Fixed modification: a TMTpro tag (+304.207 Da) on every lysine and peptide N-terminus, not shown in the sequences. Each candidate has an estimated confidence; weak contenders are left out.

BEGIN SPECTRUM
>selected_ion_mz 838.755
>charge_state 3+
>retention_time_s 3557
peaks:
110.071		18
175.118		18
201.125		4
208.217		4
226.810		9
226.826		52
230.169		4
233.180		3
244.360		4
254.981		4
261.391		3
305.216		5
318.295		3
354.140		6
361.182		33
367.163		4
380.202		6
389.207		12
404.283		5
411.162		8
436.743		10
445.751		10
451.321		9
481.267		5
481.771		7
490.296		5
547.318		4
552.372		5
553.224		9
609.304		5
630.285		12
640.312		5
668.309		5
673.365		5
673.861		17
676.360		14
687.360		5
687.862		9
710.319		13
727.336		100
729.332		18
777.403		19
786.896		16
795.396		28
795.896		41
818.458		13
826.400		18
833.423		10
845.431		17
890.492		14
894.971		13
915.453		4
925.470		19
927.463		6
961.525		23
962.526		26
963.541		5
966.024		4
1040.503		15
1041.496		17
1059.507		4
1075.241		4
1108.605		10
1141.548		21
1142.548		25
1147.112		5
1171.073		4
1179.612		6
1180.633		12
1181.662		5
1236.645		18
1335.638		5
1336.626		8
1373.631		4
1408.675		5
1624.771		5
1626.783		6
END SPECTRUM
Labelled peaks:
175.12  y1 +R
361.18  y3 +AD
630.29  y6 +PGD
727.34  y7 +P
826.40  y8 +V
925.47  y9 +V
1040.50  y10 +D
1141.55  y11 +T
1335.64  y13 +GH
668.31  y13²⁺
1624.77  y16 +AFA
490.30  b2 +GQ
547.32  b3 +G
676.36  b4 +E
777.40  b5 +T
890.49  b6 +L
961.53  b7 +A
1108.61  b8 +F
1179.61  b9 +A
1236.65  b10 +G
687.36  b11²⁺ +H
795.40  b13²⁺ +TD
710.32  y7-NH3
786.90  b13-NH3²⁺
354.14  HTD internal
367.16  PPGD internal
411.16  GHTD internal
553.22  PPGDAD internal
110.07  imm H
305.22  cleaved tag
795.90  b13²⁺ isotope
962.53  b7 isotope
1142.55  y11 isotope
Peptide: GQGETLAFAGHTDVVPPGDADR [secure]
Modified residues: only the fixed ones
Formula: C102[13C]7H169N29[15N]2O37
Monoisotopic mass: 2513.2471 Da
Share of listed intensity explained: 61%
Cleavages seen: 17 of 21
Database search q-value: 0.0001
Measured neutral mass: 2513.243 Da
Residues the ladder does not order: G1-Q2, P17-D19, A20-D21

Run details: The enzyme used for digestion was trypsin. Measured on Orbitrap Fusion Lumos.